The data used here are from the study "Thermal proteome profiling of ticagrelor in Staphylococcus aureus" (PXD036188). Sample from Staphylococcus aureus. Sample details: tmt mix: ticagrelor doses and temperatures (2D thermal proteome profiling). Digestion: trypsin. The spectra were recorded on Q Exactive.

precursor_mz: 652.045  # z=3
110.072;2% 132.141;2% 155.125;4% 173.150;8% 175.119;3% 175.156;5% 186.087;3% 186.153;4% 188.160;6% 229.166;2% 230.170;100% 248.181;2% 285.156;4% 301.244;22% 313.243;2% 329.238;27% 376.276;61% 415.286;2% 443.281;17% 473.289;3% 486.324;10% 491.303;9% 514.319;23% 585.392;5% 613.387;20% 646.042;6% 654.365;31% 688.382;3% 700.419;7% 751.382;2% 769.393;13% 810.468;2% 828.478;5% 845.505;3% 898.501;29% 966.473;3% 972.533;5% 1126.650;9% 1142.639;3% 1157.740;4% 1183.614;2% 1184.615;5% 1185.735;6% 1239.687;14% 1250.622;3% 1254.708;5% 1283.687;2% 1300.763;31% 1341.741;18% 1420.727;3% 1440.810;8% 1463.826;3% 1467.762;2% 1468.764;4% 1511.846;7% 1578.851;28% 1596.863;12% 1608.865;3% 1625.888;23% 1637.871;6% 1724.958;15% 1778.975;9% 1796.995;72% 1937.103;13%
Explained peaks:
  186.087 NA internal
  230.170 intact tag
  285.156 NAV internal
  301.244 a1+
  329.238 b1+
  376.276 y1+
  415.286 a2+
  443.281 b2+
  473.289 y2-H2O+
  486.324 a3+
  491.303 y2+
  514.319 b3+
  585.392 a4+
  613.387 b4+
  646.042 parent-H2O+++
  654.365 y3+
  688.382 SQK(tmt)D internal
  700.419 b5+
  751.382 y4-H2O+
  769.393 y4+
  810.468 b6-H2O+
  828.478 b6+
  1126.650 y5+
  1157.740 a7+
  1185.735 b7+
  1254.708 y6+
  1300.763 b8+
  1341.741 y7+
  1440.810 y8+
  1463.826 b9+
  1511.846 y9+
  1578.851 b10+
  1608.865 y10-NH3+
  1625.888 y10+
Interpretation: (tmt)-VNAVSQK(tmt)DYDK(tmt) [0.99]
Mods: a TMT 6/10/11-plex tag on the N-terminus, a TMT 6/10/11-plex tag on K7 and a TMT 6/10/11-plex tag on K11
Molecular formula: C78[13C]12H147N18[15N]3O26
Bonds covered: 10 of 10
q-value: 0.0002
Organism: Staphylococcus aureus
Residues the ladder does not order: none